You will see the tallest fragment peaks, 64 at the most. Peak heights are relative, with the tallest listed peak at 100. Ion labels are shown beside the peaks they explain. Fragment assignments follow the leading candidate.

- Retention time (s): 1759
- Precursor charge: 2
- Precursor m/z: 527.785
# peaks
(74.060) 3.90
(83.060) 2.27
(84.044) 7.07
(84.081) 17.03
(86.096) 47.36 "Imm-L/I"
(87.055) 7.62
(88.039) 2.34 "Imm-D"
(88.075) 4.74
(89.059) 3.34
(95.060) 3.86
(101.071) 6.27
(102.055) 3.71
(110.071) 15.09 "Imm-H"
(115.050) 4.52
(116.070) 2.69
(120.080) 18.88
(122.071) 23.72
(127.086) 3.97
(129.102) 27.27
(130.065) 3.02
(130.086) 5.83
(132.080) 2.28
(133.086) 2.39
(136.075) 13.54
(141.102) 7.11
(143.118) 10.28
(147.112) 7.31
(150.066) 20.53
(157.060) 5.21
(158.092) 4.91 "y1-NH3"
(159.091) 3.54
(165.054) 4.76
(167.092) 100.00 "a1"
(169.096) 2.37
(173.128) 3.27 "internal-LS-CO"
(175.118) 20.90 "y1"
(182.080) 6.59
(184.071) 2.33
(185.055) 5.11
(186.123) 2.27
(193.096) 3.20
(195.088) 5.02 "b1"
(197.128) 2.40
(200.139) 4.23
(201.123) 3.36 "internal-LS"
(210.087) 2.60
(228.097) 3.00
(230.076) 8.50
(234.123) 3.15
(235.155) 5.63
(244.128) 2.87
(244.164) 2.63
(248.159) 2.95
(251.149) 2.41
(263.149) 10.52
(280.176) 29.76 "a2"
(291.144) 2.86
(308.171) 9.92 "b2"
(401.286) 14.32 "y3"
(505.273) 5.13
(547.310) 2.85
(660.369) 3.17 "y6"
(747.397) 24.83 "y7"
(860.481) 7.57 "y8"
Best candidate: (cam)-HLSSGDLLR, 70%; H(cam)LSSGDLLR, 20%
Too few site-determining ions to place the modification firmly.
Neutral mass: 1053.555 Da

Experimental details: The protease here was trypsin. Ion dissociation was performed by HCD.